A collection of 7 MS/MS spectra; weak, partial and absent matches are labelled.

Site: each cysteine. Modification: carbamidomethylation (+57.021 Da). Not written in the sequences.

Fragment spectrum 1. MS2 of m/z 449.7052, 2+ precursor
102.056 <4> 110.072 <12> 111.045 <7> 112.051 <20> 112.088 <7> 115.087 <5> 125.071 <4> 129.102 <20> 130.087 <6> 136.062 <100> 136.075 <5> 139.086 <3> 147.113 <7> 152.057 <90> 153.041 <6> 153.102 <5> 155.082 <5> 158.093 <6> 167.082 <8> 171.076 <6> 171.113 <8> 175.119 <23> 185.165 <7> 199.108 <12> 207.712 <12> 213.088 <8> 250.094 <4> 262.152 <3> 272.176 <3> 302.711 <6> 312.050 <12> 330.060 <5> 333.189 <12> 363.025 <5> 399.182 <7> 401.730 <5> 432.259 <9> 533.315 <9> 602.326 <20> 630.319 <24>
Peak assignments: y1 (175.119), y6-H3PO4 (602.326), b2 (199.108), y3 (333.189), y4 (432.259), a2 (171.113), imm R-NH3 (112.088), y7^2+ (399.182), y1-NH3 (158.093), y2 (262.152)
Peptide: TPS[Phospho]TVASR (prob. 90%); else TPST[Phospho]VASR (prob. 10%)
The peaks do not settle the modification site.

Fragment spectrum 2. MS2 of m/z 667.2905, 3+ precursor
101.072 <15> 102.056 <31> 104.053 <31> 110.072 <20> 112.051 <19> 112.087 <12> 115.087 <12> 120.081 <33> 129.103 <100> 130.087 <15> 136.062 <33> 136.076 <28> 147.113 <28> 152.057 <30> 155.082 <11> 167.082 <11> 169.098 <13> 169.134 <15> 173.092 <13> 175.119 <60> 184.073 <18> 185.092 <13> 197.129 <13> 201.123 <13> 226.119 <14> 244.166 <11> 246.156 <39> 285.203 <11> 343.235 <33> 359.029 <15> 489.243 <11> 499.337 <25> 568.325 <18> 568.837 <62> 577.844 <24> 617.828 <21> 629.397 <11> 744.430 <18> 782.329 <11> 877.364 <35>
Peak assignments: y1 (175.119), y2 (246.156), y8 (877.364), imm E (102.056), b5-H3PO4 (568.325), imm Q (101.072), imm R-NH3 (112.087), b2 (285.203), y4 (489.243)
Peptide: RKS[Phospho]VDPSCIGSEDQDAR (prob. 80%); else RKSVDPS[Phospho]CIGSEDQDAR (prob. 10%)
The peaks do not settle the modification site.

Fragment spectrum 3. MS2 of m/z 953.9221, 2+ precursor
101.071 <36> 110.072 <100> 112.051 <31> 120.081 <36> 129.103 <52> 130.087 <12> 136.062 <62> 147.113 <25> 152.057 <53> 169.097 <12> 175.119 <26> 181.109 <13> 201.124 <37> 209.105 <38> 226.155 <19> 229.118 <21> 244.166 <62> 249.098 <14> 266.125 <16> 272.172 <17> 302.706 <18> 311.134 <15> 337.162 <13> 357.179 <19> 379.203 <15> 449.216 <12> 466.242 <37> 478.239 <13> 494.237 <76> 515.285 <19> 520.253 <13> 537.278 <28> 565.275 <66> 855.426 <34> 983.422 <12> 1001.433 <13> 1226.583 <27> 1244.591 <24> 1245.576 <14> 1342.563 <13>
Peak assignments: imm H (110.072), b4 (494.237), b5 (565.275), y2 (244.166), y1-H2O (129.103), int. HA (209.105), a2 (201.124), a4 (466.242), imm Q (101.071), imm F (120.081), a5 (537.278), y1 (147.113), y13-H3PO4 (1244.591), b2 (229.118), y2-H2O (226.155), b3 (357.179), int. QH (266.125), int. HA-CO (181.109), y13 (1342.563), int. QHA (337.162), y1-NH3 (130.087), int. AP (169.097)
Peptide: DIQHAPGSNPSSGFST[Phospho]PK (prob. 35%); else DIQHAPGS[Phospho]NPSSGFSTPK (prob. 20%); else DIQHAPGSNPSSGFS[Phospho]TPK (prob. 15%); else DIQHAPGSNPS[Phospho]SGFSTPK (prob. 10%)
The peaks do not settle the modification site.

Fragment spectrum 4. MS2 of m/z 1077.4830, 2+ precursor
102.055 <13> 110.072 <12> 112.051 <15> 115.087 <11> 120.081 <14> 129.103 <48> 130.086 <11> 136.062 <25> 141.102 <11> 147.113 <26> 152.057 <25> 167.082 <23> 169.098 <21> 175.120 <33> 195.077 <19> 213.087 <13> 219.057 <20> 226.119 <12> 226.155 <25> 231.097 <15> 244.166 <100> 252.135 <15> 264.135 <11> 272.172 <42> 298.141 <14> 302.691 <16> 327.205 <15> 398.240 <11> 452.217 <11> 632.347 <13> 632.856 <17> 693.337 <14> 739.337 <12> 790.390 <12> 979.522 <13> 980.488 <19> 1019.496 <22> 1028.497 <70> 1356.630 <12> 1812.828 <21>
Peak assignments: y2 (244.166), precursor-H3PO4^2+ (1028.497), y1-H2O (129.103), y1 (147.113), y2-H2O (226.155), b18-H3PO4 (1812.828), y3-H3PO4 (327.205), a1 (102.055), b12 (1356.630), y4-H3PO4 (398.240), y1-NH3 (130.086)
Peptide: EIERLEAEEAGEASGSAT[Phospho]PK (prob. 85%)

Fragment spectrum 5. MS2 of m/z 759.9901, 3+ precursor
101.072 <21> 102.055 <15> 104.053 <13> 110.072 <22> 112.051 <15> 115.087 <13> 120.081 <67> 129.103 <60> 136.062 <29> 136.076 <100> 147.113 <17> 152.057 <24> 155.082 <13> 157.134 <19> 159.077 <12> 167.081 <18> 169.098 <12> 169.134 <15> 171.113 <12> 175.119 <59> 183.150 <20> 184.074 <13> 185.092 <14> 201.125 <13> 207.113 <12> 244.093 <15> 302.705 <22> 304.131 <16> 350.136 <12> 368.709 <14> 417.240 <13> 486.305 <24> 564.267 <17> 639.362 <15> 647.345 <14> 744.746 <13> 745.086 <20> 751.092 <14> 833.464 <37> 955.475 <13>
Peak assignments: y1 (175.119), y11-H3PO4^2+ (564.267), b6-NH3 (639.362), imm E (102.055), b9-H3PO4 (955.475)
Peptide: KVTVDIS[Phospho]DDPIS[Phospho]DGEDTVGR (prob. 35%); else KVT[Phospho]VDISDDPIS[Phospho]DGEDTVGR (prob. 10%); else KVTVDIS[Phospho]DDPISDGEDT[Phospho]VGR (prob. 5%)
The peaks do not settle the modification site.

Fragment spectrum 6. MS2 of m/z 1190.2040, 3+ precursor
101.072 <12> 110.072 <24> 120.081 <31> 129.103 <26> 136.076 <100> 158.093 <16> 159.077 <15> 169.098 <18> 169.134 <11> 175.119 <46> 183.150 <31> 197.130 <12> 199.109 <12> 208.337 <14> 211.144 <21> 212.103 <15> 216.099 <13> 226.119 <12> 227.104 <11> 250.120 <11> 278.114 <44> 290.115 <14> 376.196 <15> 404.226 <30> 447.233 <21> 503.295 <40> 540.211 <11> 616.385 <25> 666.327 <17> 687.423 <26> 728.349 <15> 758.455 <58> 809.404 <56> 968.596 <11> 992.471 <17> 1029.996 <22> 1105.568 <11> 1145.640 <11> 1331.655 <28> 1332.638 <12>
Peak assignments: imm Y (136.076), y8 (809.404), y1 (175.119), int. YN (278.114), int. LP-CO (183.150), y14-H3PO4 (1331.655), imm H (110.072), y21-H3PO4^2+ (1029.996), y5 (447.233), int. LP (211.144), int. AP (169.098), y14-H3PO4^2+ (666.327), y11-H3PO4 (992.471), y1-NH3 (158.093), y4 (376.196), b3-H2O (290.115), int. NT (216.099), imm Q (101.072), int. PE-CO (199.109), int. YN-CO (250.120), y12-H3PO4 (1105.568), int. PE (227.104)
Peptide: GSYNYNTQAVNSLPHDHGLAPEIGGS[Phospho]PHQAGSGR (prob. 60%)

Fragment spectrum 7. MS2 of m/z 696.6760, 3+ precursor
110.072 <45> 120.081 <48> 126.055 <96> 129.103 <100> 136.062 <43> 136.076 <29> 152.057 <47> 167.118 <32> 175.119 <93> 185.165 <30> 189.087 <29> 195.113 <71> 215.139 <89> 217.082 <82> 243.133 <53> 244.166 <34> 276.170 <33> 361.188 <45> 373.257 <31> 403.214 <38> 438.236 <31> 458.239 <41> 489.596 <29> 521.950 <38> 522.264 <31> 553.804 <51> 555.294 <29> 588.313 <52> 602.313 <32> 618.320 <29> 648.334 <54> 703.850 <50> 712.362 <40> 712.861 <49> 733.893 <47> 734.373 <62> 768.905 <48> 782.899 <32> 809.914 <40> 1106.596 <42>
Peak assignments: y1 (175.119), b2 (217.082), y11-H3PO4^2+ (588.313), y10^2+ (553.804), y14-H3PO4^2+ (733.893), imm H (110.072), y10 (1106.596), y3 (373.257), int. PSTHV (522.264), a2 (189.087)
Peptide: SEIPPPPPS[Phospho]PPSTHVDVVR (prob. 90%)

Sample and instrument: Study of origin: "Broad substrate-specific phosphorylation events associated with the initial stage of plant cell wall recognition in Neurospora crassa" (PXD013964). Species of origin: Neurospora crassa. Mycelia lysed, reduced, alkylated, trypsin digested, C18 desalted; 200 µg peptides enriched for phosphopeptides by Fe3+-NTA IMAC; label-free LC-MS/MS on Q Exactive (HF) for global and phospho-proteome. The peptides result from digestion with trypsin.